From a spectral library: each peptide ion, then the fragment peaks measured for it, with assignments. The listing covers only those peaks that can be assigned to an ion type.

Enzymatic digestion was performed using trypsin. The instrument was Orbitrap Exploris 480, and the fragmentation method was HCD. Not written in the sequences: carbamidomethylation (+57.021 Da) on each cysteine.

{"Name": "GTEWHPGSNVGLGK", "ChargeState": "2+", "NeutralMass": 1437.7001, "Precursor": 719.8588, "mz": [110.071, 129.102, 130.086, 141.065, 147.113, 159.091, 186.123, 204.134, 270.108, 288.117, 317.217, 324.145, 374.239, 446.201, 453.185, 473.305, 474.197, 483.262, 576.302, 583.261, 593.243, 611.255, 640.821, 691.341, 710.849, 731.406, 810.441, 828.456, 947.498, 965.513, 1065.473, 1122.489, 1207.585, 1235.590, 1292.600], "I": [17, 12, 3, 3, 8, 10, 5, 23, 9, 6, 4, 7, 10, 3, 3, 3, 4, 6, 4, 25, 4, 36, 4, 3, 9, 8, 4, 100, 4, 17, 6, 7, 5, 8, 4], "label": ["imm H", "y1-H2O", "y1-NH3", "b2-H2O", "y1", "imm W", "y2-H2O", "y2", "b3-H2O", "b3", "y3", "int WH", "y4", "a4", "int EWH", "y5", "b4", "y10(2+)", "y11(2+)", "a5", "b5-H2O", "b5", "y12(2+)", "y13(2+)", "p-H2O(2+)", "y8", "y9-H2O", "y9", "y10-H2O", "y10", "b10", "b11", "a12", "b12", "b13"]}
Confidence: 0.99

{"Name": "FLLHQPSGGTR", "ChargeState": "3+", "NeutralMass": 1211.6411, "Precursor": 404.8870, "mz": [101.071, 110.071, 120.080, 158.092, 175.118, 223.155, 233.164, 251.149, 261.159, 266.124, 287.650, 333.188, 342.673, 364.233, 379.207, 390.209, 420.208, 468.235, 476.753, 477.241, 492.292, 556.282, 574.293, 684.343, 685.327, 702.349, 839.417], "I": [6, 17, 100, 2, 8, 5, 32, 25, 5, 11, 3, 2, 2, 6, 15, 12, 7, 2, 4, 12, 4, 3, 47, 2, 7, 19, 2], "label": ["imm Q", "imm H", "imm F", "y1-NH3", "y1", "int LH-CO", "a2", "int LH", "b2", "int HQ", "y6(2+)", "y3", "y7-H2O(2+)", "int LLH", "int LHQ", "y4", "y8(2+)", "y9-NH3(2+)", "y9(2+)", "y5", "int LLHQ", "y6-H2O", "y6", "y7-H2O", "y7-NH3", "y7", "y8"]}
Confidence: 0.99

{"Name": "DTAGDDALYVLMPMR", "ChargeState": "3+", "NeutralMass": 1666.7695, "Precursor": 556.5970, "mz": [104.052, 136.076, 175.118, 189.086, 199.072, 217.082, 270.109, 386.189, 403.211, 534.252, 646.234, 647.337, 653.319, 746.406, 759.320, 909.475, 922.378], "I": [10, 100, 25, 31, 15, 12, 13, 14, 47, 63, 19, 79, 11, 47, 16, 30, 10], "label": ["imm M", "imm Y", "y1", "a2", "b2-H2O", "b2", "b3-H2O", "y3-NH3", "y3", "y4", "b7", "y5", "y11-H2O(2+)", "y6", "b8", "y7", "b9"]}
Confidence: 0.99

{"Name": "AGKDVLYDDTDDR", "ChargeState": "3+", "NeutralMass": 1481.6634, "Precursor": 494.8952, "mz": [136.076, 175.119, 290.145, 372.187, 405.173, 471.255, 506.219, 584.339, 621.247, 736.274, 899.336], "I": [100, 27, 19, 10, 10, 22, 17, 37, 29, 43, 14], "label": ["imm Y", "y1", "y2", "b4", "y3", "b5", "y4", "b6", "y5", "y6", "y7"]}
Confidence: 0.99

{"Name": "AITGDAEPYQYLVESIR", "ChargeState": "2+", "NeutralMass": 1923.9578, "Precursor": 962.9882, "mz": [136.076, 157.133, 159.076, 175.119, 185.128, 201.087, 244.092, 261.123, 274.103, 286.176, 288.202, 316.112, 325.186, 330.165, 345.140, 375.234, 389.180, 429.235, 440.214, 458.223, 501.269, 504.277, 511.250, 529.260, 552.241, 603.345, 630.307, 634.339, 640.292, 658.303, 665.329, 716.431, 879.492, 1007.554, 1170.620, 1250.645, 1267.667, 1378.702, 1379.678, 1396.710, 1467.747, 1582.772, 1639.800, 1640.793], "I": [3, 17, 3, 5, 13, 3, 3, 1, 13, 5, 2, 2, 2, 2, 8, 7, 4, 2, 4, 5, 2, 10, 3, 7, 2, 8, 3, 4, 5, 10, 1, 8, 12, 7, 4, 2, 100, 1, 2, 17, 8, 3, 5, 6], "label": ["imm Y", "a2", "int TG", "y1", "b2", "int AE", "int GDA", "int PY", "int TGD", "b3", "y2", "int DAE", "b4-H2O", "int ESI", "int TGDA", "y3", "int PYQ", "int LVES", "b5-H2O", "b5", "a6", "y4", "b6-H2O", "b6", "int PYQY", "y5", "a7", "y10(2+)", "b7-H2O", "b7", "int PYQYL", "y6", "y7", "y8", "y9", "y10-NH3", "y10", "y11-H2O", "y11-NH3", "y11", "y12", "y13", "y14", "y14 13C"]}
Confidence: 0.99

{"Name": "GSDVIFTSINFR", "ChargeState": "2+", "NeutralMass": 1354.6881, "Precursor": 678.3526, "mz": [120.081, 175.119, 242.076, 260.087, 322.188, 331.161, 359.155, 444.243, 472.241, 737.393, 884.462, 997.546], "I": [46, 14, 20, 37, 10, 28, 35, 7, 6, 37, 100, 53], "label": ["imm F", "y1", "b3-H2O", "b3", "y2", "a4", "b4", "a5", "b5", "y6", "y7", "y8"]}
Confidence: 0.99